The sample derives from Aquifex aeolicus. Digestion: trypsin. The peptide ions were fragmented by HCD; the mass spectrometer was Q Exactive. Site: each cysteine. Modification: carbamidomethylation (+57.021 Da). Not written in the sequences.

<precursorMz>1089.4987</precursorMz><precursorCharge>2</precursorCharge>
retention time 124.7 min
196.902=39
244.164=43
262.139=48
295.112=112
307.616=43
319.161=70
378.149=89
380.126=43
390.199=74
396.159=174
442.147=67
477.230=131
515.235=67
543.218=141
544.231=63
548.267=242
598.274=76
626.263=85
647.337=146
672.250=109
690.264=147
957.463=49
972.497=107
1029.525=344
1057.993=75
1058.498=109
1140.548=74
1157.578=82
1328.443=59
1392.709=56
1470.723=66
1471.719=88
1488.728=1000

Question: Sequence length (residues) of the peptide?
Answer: The peptide is 20 residues long.

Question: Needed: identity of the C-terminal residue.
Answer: Lysine, symbol K.

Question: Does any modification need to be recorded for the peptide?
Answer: Yes, it bears oxidation on M3 and oxidation on M5.

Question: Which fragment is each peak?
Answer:
1488.728  y15
1029.525  y11
548.267  y6
396.159  b3
690.264  b5
647.337  y7
543.218  b4
477.230  y5
295.112  internal-M(ox)F
672.250  b5-18
972.497  y10
378.149  b3-18
1471.719  y15-17
626.263  b5-64
1157.578  y12
390.199  y4
1140.548  y12-17
319.161  y3
442.147  internal-M(ox)FM(ox)
515.235  a4
1470.723  y15-18
262.139  y2

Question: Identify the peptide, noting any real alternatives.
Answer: FTM(ox)FM(ox)PSFQGPEVVASAGDK
How sure: confident, 99%